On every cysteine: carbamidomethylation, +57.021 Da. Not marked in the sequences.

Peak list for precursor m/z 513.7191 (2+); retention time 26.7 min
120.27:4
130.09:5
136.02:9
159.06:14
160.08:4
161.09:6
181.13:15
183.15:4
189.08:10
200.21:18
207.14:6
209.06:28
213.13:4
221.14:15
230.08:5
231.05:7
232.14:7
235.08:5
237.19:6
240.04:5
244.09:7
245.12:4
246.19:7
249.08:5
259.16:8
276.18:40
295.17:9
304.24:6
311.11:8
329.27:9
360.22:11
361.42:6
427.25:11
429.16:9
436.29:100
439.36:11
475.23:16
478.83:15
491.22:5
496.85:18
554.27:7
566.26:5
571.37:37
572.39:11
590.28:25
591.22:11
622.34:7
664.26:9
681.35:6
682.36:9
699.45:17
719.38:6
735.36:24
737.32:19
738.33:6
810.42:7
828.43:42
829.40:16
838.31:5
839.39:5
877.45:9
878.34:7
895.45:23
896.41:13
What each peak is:
161.09: a(2)
189.08: b(2)
246.19: y(2)
360.22: y(3)
439.36: y(8)-H2O++
475.23: y(4)
590.28: y(5)
591.22: y(5) isotope
719.38: y(6)-H2O
737.32: y(6)
738.33: y(6) isotope
838.31: y(7)
895.45: y(8)
896.41: y(8) isotope
What it could be:
  MGTFDDNAR | 0.99
Modifications: none
Formula: C41H63N13O16S
Monoisotopic mass: 1025.4236 Da
Explained intensity: 21%
Source protein: Glutamine-dependent NAD(+) synthetase (nadE, I7GDU2)
Protein positions: 286-294
Organism: Mycolicibacterium smegmatis
Observed mass: 1025.424 Da

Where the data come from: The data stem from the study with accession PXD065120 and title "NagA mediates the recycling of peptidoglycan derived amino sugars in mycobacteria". Sample from Mycolicibacterium smegmatis. Conditions of this sample: material: whole cells; medium: Middlebrook 7H9; time: mid-exponential phase (OD600 0.8); genotype: nagA deletion mutant. Proteolysis: trypsin. Instrument used: Orbitrap Fusion. Expect fragment mass errors of up to 0.5 m/z.